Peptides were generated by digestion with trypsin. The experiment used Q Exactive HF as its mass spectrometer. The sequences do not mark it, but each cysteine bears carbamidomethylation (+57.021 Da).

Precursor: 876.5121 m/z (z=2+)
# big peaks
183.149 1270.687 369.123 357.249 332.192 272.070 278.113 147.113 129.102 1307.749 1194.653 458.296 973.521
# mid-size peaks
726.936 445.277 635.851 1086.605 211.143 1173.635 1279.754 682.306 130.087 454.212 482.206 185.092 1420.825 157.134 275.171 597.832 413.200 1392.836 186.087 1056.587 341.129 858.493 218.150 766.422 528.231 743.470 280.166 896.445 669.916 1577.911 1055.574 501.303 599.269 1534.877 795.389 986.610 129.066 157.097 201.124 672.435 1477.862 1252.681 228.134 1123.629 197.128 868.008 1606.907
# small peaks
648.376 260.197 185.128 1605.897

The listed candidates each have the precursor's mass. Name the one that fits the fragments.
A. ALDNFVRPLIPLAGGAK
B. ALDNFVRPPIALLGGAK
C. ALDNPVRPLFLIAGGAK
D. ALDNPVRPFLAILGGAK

D

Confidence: high, 99%
Ion assignments:
| m/z | ion |
|---|---|
| 147.113 | y1+ |
| 218.150 | y2+ |
| 275.171 | y3+ |
| 332.192 | y4+ |
| 445.277 | y5+ |
| 986.610 | y10+ |
| 669.916 | y13++ |
| 726.936 | y14++ |
| 185.128 | b2+ |
| 766.422 | b7+ |
| 1123.629 | b10+ |
| 1194.653 | b11+ |
| 597.832 | b11++ |
| 1307.749 | b12+ |
| 1420.825 | b13+ |
| 1477.862 | b14+ |
| 1534.877 | b15+ |
| 1605.897 | b16+ |
| 129.102 | y1-H2O+ |
| 130.087 | y1-NH3+ |
| 201.124 | y2-NH3+ |
| 157.134 | a2+ |
| 1279.754 | a12+ |
| 1392.836 | a13+ |
| 1577.911 | a16+ |
| 868.008 | precursor-NH3++ |
| 186.087 | internal GGA |
| 228.134 | internal LGG |
| 1606.907 | b16+ isotope |